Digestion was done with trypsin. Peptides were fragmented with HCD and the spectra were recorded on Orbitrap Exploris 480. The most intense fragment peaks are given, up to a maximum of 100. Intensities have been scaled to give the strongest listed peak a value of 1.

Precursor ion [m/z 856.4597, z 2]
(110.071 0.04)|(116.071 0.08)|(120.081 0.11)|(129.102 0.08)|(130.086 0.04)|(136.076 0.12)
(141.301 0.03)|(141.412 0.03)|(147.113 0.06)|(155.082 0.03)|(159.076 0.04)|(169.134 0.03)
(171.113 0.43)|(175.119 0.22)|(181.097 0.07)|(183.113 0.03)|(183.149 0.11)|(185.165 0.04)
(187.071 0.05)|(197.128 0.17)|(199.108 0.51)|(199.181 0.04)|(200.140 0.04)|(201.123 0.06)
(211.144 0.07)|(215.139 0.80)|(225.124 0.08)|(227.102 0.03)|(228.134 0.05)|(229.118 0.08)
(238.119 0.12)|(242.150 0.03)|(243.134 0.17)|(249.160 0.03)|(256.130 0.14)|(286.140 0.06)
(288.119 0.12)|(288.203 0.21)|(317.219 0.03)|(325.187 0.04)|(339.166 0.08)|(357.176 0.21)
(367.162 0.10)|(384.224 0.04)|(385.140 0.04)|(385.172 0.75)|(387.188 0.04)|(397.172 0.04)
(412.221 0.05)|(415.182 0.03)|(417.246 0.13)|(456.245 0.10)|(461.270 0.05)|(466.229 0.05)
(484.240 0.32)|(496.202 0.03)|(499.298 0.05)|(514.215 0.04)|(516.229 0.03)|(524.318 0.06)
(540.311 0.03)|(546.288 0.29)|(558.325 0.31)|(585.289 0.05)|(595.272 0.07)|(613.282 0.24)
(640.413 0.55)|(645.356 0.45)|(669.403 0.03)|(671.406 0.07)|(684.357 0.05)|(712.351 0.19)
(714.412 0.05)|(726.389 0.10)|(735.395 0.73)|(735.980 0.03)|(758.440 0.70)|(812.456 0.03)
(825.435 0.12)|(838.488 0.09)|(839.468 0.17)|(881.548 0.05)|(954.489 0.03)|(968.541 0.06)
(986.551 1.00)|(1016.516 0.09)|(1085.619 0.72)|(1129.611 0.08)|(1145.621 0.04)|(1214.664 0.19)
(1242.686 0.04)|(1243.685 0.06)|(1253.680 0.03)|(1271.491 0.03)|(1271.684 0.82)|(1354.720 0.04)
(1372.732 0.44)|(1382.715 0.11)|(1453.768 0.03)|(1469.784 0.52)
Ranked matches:
1. EIPTGEVEVLVEELR | 0.99
Modifications: none | Molecular formula: C75H126N18O27 | Calculated mass: 1710.9040 Da | Error: +0.5 ppm | Explained intensity: 71% | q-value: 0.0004
Fragment ions: y1 at 175.119, y2 at 288.203, y3 at 417.246, y4 at 546.288, y5 at 645.356, y6 at 758.440, y8 at 986.551, y9 at 1085.619, y10 at 1214.664, y11 at 1271.684, y12 at 1372.732, y13 at 1469.784, y13++ at 735.395, b2 at 243.134, y8-H2O at 968.541, y11-H2O at 1253.680, y12-H2O at 1354.720, y13-H2O++ at 726.389, b2-H2O at 225.124, a2 at 215.139, internal TG at 159.076, internal PT-CO at 171.113, internal PT-H2O at 181.097, internal IP-CO at 183.149, internal GE at 187.071, internal PT at 199.108, internal EV-CO at 201.123, internal IP at 211.144, internal EV at 229.118, internal PTG-H2O at 238.119, internal PTG at 256.130, internal GEV at 286.140, internal TGE at 288.119, internal PTGE at 385.172, internal TGEV at 387.188, internal GEVE at 415.182, internal PTGEV at 484.240, internal PTGEVE at 613.282